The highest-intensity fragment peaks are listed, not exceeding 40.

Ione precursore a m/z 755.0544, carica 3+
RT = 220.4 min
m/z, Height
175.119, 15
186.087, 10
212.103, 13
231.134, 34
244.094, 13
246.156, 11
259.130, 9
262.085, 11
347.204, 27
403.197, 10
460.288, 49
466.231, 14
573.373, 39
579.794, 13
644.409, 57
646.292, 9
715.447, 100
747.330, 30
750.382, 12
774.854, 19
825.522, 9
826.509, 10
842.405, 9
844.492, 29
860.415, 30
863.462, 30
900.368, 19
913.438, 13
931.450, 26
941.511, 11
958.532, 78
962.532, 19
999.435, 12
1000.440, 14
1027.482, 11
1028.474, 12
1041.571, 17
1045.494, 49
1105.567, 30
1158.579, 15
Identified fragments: 175.119 [y1 +R], 246.156 [y2 +A], 347.204 [y3 +T], 460.288 [y4 +L], 573.373 [y5 +I], 644.409 [y6 +A], 715.447 [y7 +A], 844.492 [y8 +E], 958.532 [y9 +N], 1105.567 [y10 +M[Oxidation]], 403.197 [b4], 747.330 [b8], 860.415 [b9 +L], 931.450 [b10 +A], 1045.494 [b11 +N], 1158.579 [b12 +L], 941.511 [y9-NH3], 1041.571 [y10-CH4SO], 842.405 [b9-H2O], 913.438 [b10-H2O], 1027.482 [b11-H2O], 1028.474 [b11-NH3], 186.087 [internal AN], 244.094 [internal NE], 262.085 [internal M[Oxidation]N]
Sequence: TPGFTGADLANLM[Oxidation]NEAAILTAR 0.99
Modifications: oxidation on M13
Molecular formula: C97H159N27O33S
Intensity explained: 75%
Cleavages seen: 15 of 21
Measured neutral mass: 2262.141 Da
Order not fixed by the main ion series: T1-F4, T5-D8

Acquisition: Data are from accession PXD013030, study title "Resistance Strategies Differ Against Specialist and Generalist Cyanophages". The sample: organism: Synechococcus; treatment: cyanophage infection. The protease here was trypsin. Measured on Q Exactive (HCD).